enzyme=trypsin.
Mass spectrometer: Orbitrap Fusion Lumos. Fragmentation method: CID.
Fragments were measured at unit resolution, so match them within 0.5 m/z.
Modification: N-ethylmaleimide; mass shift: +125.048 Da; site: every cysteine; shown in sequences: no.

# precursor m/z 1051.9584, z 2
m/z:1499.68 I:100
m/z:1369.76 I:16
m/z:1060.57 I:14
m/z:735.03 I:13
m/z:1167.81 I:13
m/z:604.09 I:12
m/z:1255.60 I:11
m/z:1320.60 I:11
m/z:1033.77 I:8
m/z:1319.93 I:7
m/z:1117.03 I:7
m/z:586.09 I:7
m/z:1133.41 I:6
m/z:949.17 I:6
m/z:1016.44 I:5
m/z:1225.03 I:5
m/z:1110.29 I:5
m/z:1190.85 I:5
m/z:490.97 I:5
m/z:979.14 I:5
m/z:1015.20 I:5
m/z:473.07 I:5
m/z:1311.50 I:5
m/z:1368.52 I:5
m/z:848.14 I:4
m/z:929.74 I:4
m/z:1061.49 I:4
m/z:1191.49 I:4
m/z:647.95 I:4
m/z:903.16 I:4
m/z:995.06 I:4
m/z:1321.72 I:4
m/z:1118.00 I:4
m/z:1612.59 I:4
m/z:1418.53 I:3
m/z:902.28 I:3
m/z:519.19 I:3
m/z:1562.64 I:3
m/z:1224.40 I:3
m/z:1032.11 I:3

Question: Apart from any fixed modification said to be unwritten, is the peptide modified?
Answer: Negative.

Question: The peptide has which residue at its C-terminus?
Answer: Arginine, symbol R.

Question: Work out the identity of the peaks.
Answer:
- b4-H2O, 473.07
- b4, 490.97
- y4, 519.19
- b5-H2O, 586.09
- b5, 604.09
- y5, 647.95
- y6, 735.03
- y7, 848.14
- y8, 979.14
- y9, 1110.29
- b10, 1255.60
- b11, 1368.52
- y12, 1499.68
- y13, 1612.59

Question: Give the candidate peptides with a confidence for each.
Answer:
  ETEMIPYEMMLSESQER (prob. 0.99)

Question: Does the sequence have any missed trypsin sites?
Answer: There are none.